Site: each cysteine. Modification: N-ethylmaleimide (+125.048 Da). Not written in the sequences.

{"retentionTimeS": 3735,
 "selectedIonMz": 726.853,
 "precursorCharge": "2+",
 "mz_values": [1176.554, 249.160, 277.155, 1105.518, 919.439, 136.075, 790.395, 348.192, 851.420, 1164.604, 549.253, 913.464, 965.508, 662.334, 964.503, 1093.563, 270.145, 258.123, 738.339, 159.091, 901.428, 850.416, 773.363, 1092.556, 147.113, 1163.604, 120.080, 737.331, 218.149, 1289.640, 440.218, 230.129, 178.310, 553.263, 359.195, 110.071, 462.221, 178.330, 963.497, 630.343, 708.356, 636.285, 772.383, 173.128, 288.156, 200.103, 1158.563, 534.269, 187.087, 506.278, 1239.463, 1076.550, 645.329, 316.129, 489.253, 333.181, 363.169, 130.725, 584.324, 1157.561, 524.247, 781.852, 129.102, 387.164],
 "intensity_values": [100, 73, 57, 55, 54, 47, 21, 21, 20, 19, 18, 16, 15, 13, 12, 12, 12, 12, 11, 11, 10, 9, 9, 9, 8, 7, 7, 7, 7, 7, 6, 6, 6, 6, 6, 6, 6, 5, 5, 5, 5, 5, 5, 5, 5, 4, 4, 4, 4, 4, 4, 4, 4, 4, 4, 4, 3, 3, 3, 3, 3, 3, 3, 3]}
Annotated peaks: 147.113 -> y1 | 218.149 -> y2 | 462.221 -> y4 | 549.253 -> y5 | 662.334 -> y6 | 790.395 -> y7 | 919.439 -> y8 | 1105.518 -> y9 | 553.263 -> y9^2+ | 1176.554 -> y10 | 1289.640 -> y11 | 645.329 -> y11^2+ | 277.155 -> b2 | 348.192 -> b3 | 534.269 -> b4 | 129.102 -> y1-H2O | 772.383 -> y7-H2O | 901.428 -> y8-H2O | 773.363 -> b6-H2O | 249.160 -> a2 | 506.278 -> a4 | 230.129 -> AW-CO internal | 258.123 -> AW internal | 316.129 -> WE internal | 387.164 -> AWE internal | 136.075 -> imm Y | 159.091 -> imm W
Proposed sequence: YLAWEQLSDEAK - 99%
Modified residues: none
Backbone bonds with an ion: 10 of 11
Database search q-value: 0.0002
Neutral mass: 1451.691 Da
Probably co-isolated: SSIAQILTESSGEK (2+), giving 288.156 -> b3 | 359.195 -> b4 | 636.285 -> y6 | 737.331 -> y7 | 850.416 -> y8 | 963.497 -> y9

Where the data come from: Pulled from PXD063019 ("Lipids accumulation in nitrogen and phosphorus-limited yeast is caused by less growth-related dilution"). Species listed for the study: Yarrowia lipolytica and Rhodotorula toruloides. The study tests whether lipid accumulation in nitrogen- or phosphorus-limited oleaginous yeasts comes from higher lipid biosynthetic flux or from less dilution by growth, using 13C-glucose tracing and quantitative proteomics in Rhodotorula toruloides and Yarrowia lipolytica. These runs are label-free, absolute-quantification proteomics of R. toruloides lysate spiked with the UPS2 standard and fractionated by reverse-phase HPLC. The sample: strain: IFO0880; material: cells; method: label-free data-dependent acquisition, Orbitrap Fusion Lumos. Cleavage enzyme: trypsin. For these spectra the fragmentation method was HCD.